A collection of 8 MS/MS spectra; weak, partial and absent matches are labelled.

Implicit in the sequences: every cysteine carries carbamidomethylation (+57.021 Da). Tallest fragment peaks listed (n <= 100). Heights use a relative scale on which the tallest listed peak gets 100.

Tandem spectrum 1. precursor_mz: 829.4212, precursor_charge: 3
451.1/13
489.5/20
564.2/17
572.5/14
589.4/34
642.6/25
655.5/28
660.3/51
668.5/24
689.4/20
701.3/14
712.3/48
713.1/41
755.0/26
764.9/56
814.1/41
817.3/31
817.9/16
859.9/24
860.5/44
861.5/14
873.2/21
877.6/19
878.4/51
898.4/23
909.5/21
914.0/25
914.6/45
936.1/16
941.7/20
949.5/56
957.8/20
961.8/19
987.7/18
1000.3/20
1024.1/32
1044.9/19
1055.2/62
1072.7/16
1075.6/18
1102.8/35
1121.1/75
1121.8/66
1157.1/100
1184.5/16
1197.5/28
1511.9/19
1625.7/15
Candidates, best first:
* AVSGPGLS(+79.97)PLPSGVEVVEAATELAR, probability 0.45
* AVSGPGLSPLPS(+79.97)GVEVVEAATELAR, probability 0.05
* AVS(+79.97)GPGLSPLPSGVEVVEAATELAR, probability 0.05
The peaks do not settle the modification site.
Precursor neutral mass: 2485.242 Da
Peak assignments (best match): 451.1 b6-H2O; 572.5 b12^2; 589.4 y5; 660.3 y6; 814.1 b17^2; 860.5 y8; 878.4 b18^2; 914.0 b19^2; 949.5 b20^2; 1000.3 b21^2; 1121.1 b23^2; 1157.1 b24^2

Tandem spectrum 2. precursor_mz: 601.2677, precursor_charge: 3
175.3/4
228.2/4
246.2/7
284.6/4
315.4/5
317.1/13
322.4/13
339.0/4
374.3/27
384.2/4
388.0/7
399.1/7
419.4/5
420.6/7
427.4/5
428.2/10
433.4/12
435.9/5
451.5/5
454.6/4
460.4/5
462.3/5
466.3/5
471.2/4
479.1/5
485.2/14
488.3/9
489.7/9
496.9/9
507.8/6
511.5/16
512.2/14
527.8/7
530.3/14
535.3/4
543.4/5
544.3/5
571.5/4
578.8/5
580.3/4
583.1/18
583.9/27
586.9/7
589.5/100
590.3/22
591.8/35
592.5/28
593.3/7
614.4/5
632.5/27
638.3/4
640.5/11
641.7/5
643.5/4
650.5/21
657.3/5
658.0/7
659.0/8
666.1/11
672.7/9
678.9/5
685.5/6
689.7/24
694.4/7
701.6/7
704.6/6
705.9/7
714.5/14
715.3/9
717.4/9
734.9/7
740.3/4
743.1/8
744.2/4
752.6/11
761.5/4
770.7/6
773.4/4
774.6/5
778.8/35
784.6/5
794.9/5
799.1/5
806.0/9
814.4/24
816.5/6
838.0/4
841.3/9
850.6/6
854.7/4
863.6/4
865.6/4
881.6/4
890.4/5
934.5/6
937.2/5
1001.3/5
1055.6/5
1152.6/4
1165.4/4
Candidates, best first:
* RLS(+79.97)NSNLSSMEEGAAR, probability 0.80
* RLSNS(+79.97)NLSSMEEGAAR, probability 0.20
The peaks do not settle the modification site.
Precursor neutral mass: 1800.781 Da
Peak assignments (best match): 175.3 y1; 246.2 y2; 317.1 y3 or y6^2; 374.3 y4; 428.2 b8-H3PO4^2; 433.4 b7^2; 471.2 b9-H3PO4^2; 511.5 b9-H2O^2; 583.1 y11^2; 614.4 y6-H2O; 632.5 y6; 638.3 b5; 650.5 b11^2; 666.1 b12-H3PO4^2; 694.4 b13-H3PO4^2; 752.6 b6; 778.8 b14^2; 814.4 b15^2 or y15-H2O^2; 850.6 y8; 865.6 b7

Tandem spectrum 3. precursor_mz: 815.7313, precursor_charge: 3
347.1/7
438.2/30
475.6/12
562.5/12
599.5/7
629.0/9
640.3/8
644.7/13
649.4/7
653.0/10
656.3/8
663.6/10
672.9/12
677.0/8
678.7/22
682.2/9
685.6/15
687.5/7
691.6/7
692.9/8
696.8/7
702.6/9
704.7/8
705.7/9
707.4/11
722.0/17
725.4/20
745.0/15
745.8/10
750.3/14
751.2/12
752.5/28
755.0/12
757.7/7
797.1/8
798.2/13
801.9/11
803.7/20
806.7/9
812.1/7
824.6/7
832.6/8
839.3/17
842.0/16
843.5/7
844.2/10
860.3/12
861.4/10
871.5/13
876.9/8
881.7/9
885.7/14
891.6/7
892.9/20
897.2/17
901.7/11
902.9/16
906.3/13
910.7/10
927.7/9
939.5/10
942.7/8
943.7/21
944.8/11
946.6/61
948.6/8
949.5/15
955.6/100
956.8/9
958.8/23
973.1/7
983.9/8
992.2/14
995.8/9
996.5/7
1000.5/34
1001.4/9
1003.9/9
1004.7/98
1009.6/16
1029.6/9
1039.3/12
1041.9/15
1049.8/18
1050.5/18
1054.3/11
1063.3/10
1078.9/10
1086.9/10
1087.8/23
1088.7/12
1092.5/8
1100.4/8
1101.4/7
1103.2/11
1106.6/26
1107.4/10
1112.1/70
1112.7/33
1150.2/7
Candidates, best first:
* QLGGVVVDAAPAGPLGHTTS(+79.97)VSQFG, probability 0.80
* QLGGVVVDAAPAGPLGHT(+79.97)TSVSQFG, probability 0.05
* QLGGVVVDAAPAGPLGHTT(+79.97)SVSQFG, probability 0.05
The peaks do not settle the modification site.
Precursor neutral mass: 2444.172 Da
Peak assignments (best match): 438.2 y4; 692.9 b16-H2O^2; 707.4 y7-H3PO4; 812.1 b18-H2O^2; 839.3 y17^2 or b9; 871.5 b19^2; 906.3 y8; 946.6 y19^2; 1004.7 b21^2; 1063.3 b23-H3PO4^2; 1100.4 y10; 1101.4 y10 M+1; 1112.1 b23^2; 1150.2 y24-H2O^2

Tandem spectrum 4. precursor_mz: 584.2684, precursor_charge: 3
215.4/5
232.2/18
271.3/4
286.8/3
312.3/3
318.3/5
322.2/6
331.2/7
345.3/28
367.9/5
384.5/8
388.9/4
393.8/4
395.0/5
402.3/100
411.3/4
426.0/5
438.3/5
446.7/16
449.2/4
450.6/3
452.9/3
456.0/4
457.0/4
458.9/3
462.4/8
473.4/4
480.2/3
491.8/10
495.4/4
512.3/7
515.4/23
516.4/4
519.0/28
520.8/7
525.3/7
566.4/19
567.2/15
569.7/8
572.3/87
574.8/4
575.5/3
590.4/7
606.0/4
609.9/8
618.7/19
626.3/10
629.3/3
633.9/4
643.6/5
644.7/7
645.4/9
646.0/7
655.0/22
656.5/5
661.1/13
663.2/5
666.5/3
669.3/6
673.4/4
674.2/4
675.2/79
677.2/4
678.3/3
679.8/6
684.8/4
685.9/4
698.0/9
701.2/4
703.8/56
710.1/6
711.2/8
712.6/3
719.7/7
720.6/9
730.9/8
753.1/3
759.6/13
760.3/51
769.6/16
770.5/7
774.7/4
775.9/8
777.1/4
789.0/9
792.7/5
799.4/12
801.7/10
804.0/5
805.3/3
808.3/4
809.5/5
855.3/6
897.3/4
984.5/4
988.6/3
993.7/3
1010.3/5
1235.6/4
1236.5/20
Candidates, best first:
* FSQVAS(+79.97)AGS(+79.97)LAGLGLGR, probability 0.95
Formula: C69H117N21O28P2
Calculated mass: 1749.7852 Da
Matched intensity: 53%
Precursor neutral mass: 1749.783 Da
Peak assignments: 232.2 y2; 345.3 y3; 402.3 y4; 449.2 b9-H3PO4^2; 462.4 y9^2 or b4; 515.4 y5; 572.3 y6; 609.9 y12^2 or b12-H2O^2; 618.7 b12^2; 626.3 b13-H3PO4^2 or y7-NH3; 645.4 y13^2; 655.0 b14-H3PO4^2; 673.4 b7-H3PO4; 675.2 b13^2; 703.8 b14^2; 760.3 b15^2; 789.0 b16^2; 897.3 b9-H3PO4; 1236.5 b12

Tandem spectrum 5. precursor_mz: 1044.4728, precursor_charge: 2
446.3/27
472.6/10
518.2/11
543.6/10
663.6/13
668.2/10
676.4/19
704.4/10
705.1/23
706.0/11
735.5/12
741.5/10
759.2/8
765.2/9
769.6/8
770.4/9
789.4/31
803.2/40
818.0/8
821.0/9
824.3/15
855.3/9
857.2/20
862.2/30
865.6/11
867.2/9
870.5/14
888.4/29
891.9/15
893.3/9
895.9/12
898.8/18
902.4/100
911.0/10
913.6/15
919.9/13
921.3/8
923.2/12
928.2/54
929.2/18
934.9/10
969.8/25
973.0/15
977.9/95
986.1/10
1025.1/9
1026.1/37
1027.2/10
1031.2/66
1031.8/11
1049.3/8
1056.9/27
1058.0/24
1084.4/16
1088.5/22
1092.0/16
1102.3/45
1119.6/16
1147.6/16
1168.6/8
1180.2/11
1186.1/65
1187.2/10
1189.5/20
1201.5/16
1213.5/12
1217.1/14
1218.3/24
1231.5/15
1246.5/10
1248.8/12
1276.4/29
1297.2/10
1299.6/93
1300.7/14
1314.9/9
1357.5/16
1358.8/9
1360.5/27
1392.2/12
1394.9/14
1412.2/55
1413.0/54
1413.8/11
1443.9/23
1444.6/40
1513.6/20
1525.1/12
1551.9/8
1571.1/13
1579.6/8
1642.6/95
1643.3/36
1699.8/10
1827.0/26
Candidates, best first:
* AADLFTS(+79.97)AEAELLTEALQD, probability 0.55
* AADLFT(+79.97)SAEAELLTEALQD, probability 0.40
The peaks do not settle the modification site.
Precursor neutral mass: 2086.931 Da
Peak assignments (best match): 446.3 y4; 518.2 b5; 676.4 y6; 759.2 b8-H3PO4; 789.4 y7; 857.2 b8; 888.4 b9-H3PO4; 902.4 y8; 1031.2 y9; 1088.5 b11-H3PO4; 1102.3 y10; 1168.6 b11-H2O; 1201.5 b12-H3PO4; 1213.5 y11-H2O; 1231.5 y11; 1299.6 b12; 1300.7 b12 M+1; 1513.6 b14; 1642.6 b15

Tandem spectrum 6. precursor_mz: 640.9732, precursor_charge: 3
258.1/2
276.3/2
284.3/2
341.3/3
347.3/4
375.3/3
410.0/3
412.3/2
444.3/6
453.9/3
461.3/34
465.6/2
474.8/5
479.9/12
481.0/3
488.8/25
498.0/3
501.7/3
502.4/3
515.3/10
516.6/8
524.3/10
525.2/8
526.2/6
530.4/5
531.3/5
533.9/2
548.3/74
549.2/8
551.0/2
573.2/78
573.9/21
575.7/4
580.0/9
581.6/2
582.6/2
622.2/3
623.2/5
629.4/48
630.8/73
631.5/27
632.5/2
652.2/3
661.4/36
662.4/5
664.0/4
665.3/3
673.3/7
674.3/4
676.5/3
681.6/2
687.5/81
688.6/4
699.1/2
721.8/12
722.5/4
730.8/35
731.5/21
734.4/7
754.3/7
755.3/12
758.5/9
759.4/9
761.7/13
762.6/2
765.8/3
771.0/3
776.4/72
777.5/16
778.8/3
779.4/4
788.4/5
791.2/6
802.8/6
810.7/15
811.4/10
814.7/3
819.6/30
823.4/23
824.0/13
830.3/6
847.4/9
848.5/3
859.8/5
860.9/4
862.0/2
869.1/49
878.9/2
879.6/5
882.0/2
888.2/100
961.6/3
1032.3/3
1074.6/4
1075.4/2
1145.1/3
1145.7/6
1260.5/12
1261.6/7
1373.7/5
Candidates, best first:
* ALVGLAHSS(+79.97)SAADISNAEK, probability 0.55
* ALVGLAHSSS(+79.97)AADISNAEK, probability 0.20
* ALVGLAHS(+79.97)SSAADISNAEK, probability 0.20
The peaks do not settle the modification site.
Precursor neutral mass: 1919.898 Da
Peak assignments (best match): 258.1 y2-H2O; 276.3 y2; 284.3 b3; 341.3 b4; 347.3 y3; 410.0 b9-H3PO4^2; 461.3 y4; 488.8 b11-H3PO4^2; 502.4 b10^2; 524.3 b12-H3PO4^2; 530.4 y5-H2O; 531.3 y5-NH3; 548.3 y5; 549.2 y5 M+1; 573.2 b12^2; 580.0 y17^3; 661.4 y6; 687.5 b14^2; 721.8 b15-H2O^2; 730.8 b15^2; 734.4 y14^2; 776.4 y7; 777.5 y7 M+1; 819.6 y16^2; 823.4 b17^2; 847.4 y8; 848.5 y8 M+1; 869.1 y17^2; 888.2 b18^2; 1260.5 b13; 1261.6 b13 M+1; 1373.7 b14

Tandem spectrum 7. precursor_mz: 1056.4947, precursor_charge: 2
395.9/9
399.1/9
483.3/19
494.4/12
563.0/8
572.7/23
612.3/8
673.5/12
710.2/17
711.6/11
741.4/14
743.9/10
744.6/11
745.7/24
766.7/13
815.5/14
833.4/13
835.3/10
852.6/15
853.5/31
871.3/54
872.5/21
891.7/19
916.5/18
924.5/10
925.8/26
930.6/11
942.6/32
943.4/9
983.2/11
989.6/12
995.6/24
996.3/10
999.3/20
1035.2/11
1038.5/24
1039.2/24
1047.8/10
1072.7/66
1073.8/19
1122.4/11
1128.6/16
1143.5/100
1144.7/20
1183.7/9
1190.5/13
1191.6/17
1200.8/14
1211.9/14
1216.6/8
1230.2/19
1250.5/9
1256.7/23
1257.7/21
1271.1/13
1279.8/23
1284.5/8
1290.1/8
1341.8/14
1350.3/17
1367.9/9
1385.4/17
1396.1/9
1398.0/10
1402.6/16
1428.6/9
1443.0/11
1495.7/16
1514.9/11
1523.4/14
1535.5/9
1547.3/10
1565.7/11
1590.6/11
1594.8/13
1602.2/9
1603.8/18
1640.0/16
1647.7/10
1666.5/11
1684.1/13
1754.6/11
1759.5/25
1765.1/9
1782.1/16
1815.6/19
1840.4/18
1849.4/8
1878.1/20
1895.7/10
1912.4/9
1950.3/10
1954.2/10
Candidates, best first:
* S(+79.97)EGGTSEQLAADAAATVAALAK, probability 0.75
* SEGGT(+79.97)SEQLAADAAATVAALAK, probability 0.15
* SEGGTS(+79.97)EQLAADAAATVAALAK, probability 0.10
The peaks do not settle the modification site.
Precursor neutral mass: 2110.975 Da
Peak assignments (best match): 673.5 y7; 710.2 b7-H2O; 744.6 y8; 815.5 y9; 871.3 b9-H3PO4; 872.5 b9-H3PO4 M+1; 942.6 b10-H3PO4; 943.4 b10-H3PO4 M+1; 1072.7 y12; 1073.8 y12 M+1; 1143.5 y13; 1144.7 y13 M+1; 1256.7 y14; 1257.7 y14 M+1

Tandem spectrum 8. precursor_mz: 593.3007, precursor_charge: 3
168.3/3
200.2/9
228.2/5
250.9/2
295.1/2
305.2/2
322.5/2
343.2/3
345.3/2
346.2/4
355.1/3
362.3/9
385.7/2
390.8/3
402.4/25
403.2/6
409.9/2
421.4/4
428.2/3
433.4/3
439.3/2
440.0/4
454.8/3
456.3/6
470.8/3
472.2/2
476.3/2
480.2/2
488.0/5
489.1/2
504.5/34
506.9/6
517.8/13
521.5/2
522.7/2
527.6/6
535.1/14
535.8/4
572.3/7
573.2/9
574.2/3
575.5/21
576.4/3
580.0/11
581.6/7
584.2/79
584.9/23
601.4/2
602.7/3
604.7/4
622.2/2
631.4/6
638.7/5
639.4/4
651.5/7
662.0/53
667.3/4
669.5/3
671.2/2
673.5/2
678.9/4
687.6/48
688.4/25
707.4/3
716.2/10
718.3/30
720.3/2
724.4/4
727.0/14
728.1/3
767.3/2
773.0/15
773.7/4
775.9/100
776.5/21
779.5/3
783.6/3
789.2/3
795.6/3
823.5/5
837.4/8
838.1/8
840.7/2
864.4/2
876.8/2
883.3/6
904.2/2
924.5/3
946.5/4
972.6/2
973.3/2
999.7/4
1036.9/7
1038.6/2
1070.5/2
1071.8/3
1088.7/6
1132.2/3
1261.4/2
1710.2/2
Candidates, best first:
* NLDIYAPLNLS(+79.97)SHIK, probability 0.45
* NLDIYAPLNLSS(+79.97)HIK, probability 0.45
The peaks do not settle the modification site.
Precursor neutral mass: 1776.880 Da
Peak assignments (best match): 200.2 a2; 228.2 b2; 343.2 b3; 390.8 y7-H3PO4^2; 440.0 y7^2; 456.3 b4; 517.8 y13^3; 580.0 y10^2; 601.4 b5-H2O; 651.5 y5; 662.0 y11^2; 669.5 y12-H3PO4^2; 718.3 y12^2; 727.0 y13-H3PO4^2; 775.9 y13^2; 783.6 y14-H3PO4^2; 1088.7 y9

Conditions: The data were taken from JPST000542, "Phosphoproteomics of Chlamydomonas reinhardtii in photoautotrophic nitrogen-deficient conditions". The study asks which phosphorylation events depend on the kinase TAR1 in Chlamydomonas reinhardtii under photoautotrophic nitrogen-deficient conditions with air containing 5% CO2. Wild type, the tar1-1 mutant and a third line (C1, probably a complemented line) were sampled at 0, 0.5 and 6 h, with four replicates each, for phosphoproteomics. Cleavage enzyme: trypsin. Recorded on LTQ Orbitrap. Fragment masses are of low resolution, good to about 0.5 m/z.